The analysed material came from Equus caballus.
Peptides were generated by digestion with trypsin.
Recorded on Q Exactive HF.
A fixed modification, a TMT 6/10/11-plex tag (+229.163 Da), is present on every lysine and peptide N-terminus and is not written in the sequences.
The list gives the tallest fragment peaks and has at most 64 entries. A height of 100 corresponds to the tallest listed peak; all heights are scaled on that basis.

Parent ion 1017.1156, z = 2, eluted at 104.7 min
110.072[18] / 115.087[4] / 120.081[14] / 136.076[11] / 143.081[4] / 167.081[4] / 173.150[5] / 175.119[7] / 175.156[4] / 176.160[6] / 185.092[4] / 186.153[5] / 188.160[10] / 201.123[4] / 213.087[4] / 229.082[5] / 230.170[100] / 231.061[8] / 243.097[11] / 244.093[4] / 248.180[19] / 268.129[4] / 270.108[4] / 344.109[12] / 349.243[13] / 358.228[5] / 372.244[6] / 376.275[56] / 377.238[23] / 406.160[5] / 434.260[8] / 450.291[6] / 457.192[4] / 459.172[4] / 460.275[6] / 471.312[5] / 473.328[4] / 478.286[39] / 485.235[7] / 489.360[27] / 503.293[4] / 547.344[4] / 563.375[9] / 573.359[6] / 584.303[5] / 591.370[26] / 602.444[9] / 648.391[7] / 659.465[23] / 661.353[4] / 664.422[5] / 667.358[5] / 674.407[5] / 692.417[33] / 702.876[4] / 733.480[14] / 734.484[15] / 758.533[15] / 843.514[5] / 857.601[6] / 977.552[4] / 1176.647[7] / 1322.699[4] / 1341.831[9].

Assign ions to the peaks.
376.275 = y1 | 489.360 = y2 | 602.444 = y3 | 659.465 = y4 | 758.533 = y5 | 857.601 = y6 | 1341.831 = y11 | 377.238 = b1 | 478.286 = b2 | 591.370 = b3 | 692.417 = b4 | 977.552 = b7 | 1176.647 = b9 | 460.275 = b2-H2O | 573.359 = b3-H2O | 674.407 = b4-H2O | 349.243 = a1 | 450.291 = a2 | 563.375 = a3 | 664.422 = a4 | 167.081 = int(PS-H2O) | 185.092 = int(PS) | 485.235 = int(PSTAQ) | 584.303 = int(PSTAQV) | 120.081 = immonium F | 230.170 = whole tag

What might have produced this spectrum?
FTITPSTAQVVGILK, confident, 99%

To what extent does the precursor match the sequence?
The calculated m/z comes out at 1017.1242, for an error of -8.4 ppm.

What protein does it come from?
F-actin-capping protein subunit alpha-2 (CAPZA2, Q2QLA8), residues 179 to 193 (other genes whose proteins hold it: 1).

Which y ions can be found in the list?
y1, y2, y3, y4, y5, y6 and y11.

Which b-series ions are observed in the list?
b1, b2, b3, b4, b7 and b9.